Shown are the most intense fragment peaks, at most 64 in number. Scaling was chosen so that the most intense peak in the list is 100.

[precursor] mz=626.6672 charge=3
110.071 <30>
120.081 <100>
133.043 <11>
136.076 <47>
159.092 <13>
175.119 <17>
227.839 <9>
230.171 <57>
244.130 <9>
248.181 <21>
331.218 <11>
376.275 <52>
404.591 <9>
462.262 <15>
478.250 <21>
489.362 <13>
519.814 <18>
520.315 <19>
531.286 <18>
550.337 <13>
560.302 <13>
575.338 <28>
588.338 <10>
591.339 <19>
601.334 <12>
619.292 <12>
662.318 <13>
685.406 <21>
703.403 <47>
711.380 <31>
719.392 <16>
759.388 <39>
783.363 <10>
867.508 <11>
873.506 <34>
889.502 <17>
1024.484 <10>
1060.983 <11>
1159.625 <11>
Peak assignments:
175.119: y1
230.171: whole tag
331.218: b1
462.262: b2
531.286: y4
575.338: b3
662.318: y5
703.403: b4
759.388: y6
873.506: b6
Leading candidate: (tmt)-TMLQIGVM(ox)PMLNER
Probability: 80%
Other possibilities: (tmt)-TM(ox)LQIGVMPMLNER (15%)
The doubt is over which residue is modified.
Source protein: Phospholipid transfer protein (PLTP, P55058)
Species: Homo sapiens

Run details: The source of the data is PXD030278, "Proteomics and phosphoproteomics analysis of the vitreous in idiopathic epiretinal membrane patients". The sample under study is from Homo sapiens. Vitreous lysed with protease and phosphatase inhibitors, acetone-precipitated, trypsin-digested, TMT-labelled, high-pH RP fractionated into 9 fractions, IMAC phosphopeptide enrichment; nanoLC-MS/MS on Orbitrap Exploris 480 with FAIMS, DDA HCD. Sample details: material: vitreous humor. Digestion protease: trypsin. Instrument and fragmentation method: Orbitrap Exploris 480, HCD.